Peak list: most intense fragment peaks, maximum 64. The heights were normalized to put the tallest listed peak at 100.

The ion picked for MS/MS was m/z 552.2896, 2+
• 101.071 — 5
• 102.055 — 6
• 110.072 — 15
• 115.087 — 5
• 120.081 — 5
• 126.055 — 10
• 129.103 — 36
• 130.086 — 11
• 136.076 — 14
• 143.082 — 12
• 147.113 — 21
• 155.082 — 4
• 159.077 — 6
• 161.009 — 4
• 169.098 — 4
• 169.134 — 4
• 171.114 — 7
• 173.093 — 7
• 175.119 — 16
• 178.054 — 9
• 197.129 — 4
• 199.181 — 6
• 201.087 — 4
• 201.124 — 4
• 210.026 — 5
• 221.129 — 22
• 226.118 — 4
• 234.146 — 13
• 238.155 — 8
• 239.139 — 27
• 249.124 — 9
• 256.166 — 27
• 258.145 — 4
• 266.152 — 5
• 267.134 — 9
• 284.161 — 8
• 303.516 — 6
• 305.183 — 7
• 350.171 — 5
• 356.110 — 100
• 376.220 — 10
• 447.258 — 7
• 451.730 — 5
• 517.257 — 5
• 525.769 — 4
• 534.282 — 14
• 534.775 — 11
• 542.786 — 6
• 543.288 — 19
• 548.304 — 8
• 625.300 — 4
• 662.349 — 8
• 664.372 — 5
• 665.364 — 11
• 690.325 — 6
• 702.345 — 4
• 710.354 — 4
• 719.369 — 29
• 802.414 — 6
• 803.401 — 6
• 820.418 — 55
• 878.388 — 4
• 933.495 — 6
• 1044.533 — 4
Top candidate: (ac)-QLTGNTAAASK 0.80
Precursor neutral mass: 1102.565 Da
Assigned peaks: 101.071: Imm-Q; 129.103: y1-H2O; 130.086: y1-NH3; 143.082: a1; 147.113: y1; 234.146: y2; 256.166: a2; 266.152: b2-H2O; 267.134: b2-NH3; 284.161: b2; 305.183: y3; 376.220: y4; 447.258: y5; 543.288: precursor-H2O 2+; 548.304: y6; 662.349: y7; 702.345: y8-NH3; 710.354: b7-H2O; 719.369: y8; 802.414: y9-H2O; 820.418: y9; 933.495: y10

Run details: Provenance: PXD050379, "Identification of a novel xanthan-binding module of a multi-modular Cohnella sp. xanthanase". organism=Cohnella sp. Recorded for this sample: strain: 56 VKM B-36720; genome: JAZDQE000000000; material: culture supernatant (secretome); extract: in-gel tryptic digest. Proteins were subjected to digestion with trypsin. The peptide ions were fragmented by HCD; the mass spectrometer was Q Exactive HF.